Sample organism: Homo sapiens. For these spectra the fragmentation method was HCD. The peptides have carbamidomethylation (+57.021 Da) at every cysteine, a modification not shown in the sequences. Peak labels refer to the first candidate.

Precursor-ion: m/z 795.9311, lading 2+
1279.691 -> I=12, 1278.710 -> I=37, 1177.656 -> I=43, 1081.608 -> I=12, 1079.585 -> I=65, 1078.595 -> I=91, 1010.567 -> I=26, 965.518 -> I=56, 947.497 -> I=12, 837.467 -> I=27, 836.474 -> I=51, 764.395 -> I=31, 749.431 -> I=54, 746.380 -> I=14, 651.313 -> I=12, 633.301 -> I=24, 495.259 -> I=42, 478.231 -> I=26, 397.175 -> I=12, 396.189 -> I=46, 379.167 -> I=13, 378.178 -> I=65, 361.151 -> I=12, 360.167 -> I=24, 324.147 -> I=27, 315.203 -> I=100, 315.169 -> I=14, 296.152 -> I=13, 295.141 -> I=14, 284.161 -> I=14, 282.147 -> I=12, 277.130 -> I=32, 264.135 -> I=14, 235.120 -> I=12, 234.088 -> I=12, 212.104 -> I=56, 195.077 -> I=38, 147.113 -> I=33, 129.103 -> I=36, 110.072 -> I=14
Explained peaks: 147.113 is y1 | 315.203 is y3 | 749.431 is y7 | 836.474 is y8 | 965.518 is y9 | 1078.595 is y10 | 1177.656 is y11 | 1278.710 is y12 | 212.104 is b2 | 129.103 is y1-H2O | 947.497 is y9-H2O | 195.077 is b2-NH3 | 295.141 is b3-H2O | 396.189 is b4-H2O | 397.175 is b4-NH3 | 495.259 is b5-H2O | 235.120 is internal-PH | 110.072 is imm. H
Hits:
  NPTTVLESPHSLPAK (99%)
Error: +4.0 ppm | Matched intensity: 60% | Source protein: E3 ubiquitin-protein ligase HUWE1 (HUWE1, Q7Z6Z7)